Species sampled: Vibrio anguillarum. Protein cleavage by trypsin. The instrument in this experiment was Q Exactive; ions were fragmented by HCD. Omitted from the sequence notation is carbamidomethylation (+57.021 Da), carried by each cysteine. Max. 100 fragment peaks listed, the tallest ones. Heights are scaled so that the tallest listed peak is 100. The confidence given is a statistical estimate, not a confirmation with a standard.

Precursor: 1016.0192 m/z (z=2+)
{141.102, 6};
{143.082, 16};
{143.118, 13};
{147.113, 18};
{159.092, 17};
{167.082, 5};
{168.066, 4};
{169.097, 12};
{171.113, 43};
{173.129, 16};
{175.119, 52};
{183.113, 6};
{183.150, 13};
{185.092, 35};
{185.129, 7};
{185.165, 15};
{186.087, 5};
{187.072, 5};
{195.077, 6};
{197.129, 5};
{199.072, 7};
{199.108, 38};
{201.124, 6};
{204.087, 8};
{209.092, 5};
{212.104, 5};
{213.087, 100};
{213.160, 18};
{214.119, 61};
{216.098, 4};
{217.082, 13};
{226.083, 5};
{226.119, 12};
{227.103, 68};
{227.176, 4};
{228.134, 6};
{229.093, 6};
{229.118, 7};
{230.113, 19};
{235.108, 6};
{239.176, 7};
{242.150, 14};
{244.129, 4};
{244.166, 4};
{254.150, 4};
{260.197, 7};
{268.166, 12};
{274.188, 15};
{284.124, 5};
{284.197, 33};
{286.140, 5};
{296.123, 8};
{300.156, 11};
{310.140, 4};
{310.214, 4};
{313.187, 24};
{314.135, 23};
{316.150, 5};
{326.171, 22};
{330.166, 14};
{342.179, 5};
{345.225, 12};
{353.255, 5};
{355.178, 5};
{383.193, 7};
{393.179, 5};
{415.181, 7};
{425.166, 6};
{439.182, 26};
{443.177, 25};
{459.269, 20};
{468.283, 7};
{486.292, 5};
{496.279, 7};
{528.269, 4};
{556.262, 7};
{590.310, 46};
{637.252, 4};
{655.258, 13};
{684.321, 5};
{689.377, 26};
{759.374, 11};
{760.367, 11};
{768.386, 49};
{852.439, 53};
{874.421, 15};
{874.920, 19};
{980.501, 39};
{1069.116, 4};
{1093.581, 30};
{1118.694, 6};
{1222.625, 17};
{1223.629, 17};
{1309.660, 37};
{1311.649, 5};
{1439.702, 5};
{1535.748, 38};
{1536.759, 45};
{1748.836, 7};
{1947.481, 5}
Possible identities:
1. IGLPDPESELQYVMNAVR - almost certain, 99%
PTMs: none | Calculated monoisotopic mass: 2030.0143 Da | Mass error: +4.7 ppm | Explained intensity: 51% | Cleavages seen: 14 of 17 | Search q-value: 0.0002 | From protein: Uroporphyrinogen decarboxylase (hemE, A0AAW4B214) | Position in protein: 112-129 | Taxon: Vibrio anguillarum
Interpreted peaks: 852.439 -> y7+, 175.119 -> y1+, 768.386 -> y13++, 590.310 -> y5+, 1536.759 -> y13+ isotope, 171.113 -> b2+, 980.501 -> y8+, 1535.748 -> y13+, 1309.660 -> y11+, 284.197 -> b3+, 1093.581 -> y9+, 439.182 -> int. PDPE, 689.377 -> y6+, 443.177 -> int. PESE, 314.135 -> int. PES, 326.171 -> int. LPD, 459.269 -> y4+, 874.920 -> y15++ isotope, 1223.629 -> y10+ isotope, 1222.625 -> y10+, 874.421 -> y15++, 274.188 -> y2+, 330.166 -> int. SEL, 655.258 -> int. PDPESE, 143.118 -> a2+, 268.166 -> int. GLP, 345.225 -> y3+, 759.374 -> y13-H2O++, 296.123 -> int. PES-H2O, 468.283 -> a5+, 556.262 -> int. PESEL, 383.193 -> int. GLPD, 496.279 -> b5+, 684.321 -> int. PESELQ, 310.140 -> int. PDP